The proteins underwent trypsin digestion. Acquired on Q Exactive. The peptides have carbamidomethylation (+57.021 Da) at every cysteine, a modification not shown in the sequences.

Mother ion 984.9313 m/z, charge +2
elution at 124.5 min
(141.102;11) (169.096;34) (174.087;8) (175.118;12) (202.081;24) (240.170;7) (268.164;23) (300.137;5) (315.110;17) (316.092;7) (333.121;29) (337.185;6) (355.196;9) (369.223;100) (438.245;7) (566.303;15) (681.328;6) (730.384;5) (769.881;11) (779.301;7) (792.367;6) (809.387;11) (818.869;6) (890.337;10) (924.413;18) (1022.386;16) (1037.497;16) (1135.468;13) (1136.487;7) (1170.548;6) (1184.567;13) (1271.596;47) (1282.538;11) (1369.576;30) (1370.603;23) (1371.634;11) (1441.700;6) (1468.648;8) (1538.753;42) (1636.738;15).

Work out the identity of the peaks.
m/z 369.223: y3
m/z 1271.596: y11-98
m/z 1538.753: y14-98
m/z 169.096: internal PA
m/z 1369.576: y11
m/z 333.121: b3
m/z 202.081: b2
m/z 268.164: internal PAV
m/z 924.413: y8-98
m/z 315.110: b3-18
m/z 1037.497: y9-98
m/z 1022.386: y8
m/z 1636.738: y14
m/z 566.303: y5-98
m/z 1184.567: y10-98
m/z 1135.468: y9
m/z 175.118: y1
m/z 769.881: y14-98^2+
m/z 1282.538: y10
m/z 141.102: internal PA-28
m/z 809.387: y7-98
m/z 890.337: y7-17
m/z 355.196: internal PAVS
m/z 174.087: a2
m/z 1468.648: y12
m/z 438.245: y4-98
m/z 779.301: y6
m/z 316.092: b3-17
m/z 818.869: y14^2+
m/z 681.328: y6-98
m/z 1441.700: y13-98
m/z 300.137: internal MPA

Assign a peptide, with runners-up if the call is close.
#1 NSMPAVSFLDQDQS[+79.9663]PPR, high, 99%

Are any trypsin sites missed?
No missed cleavages.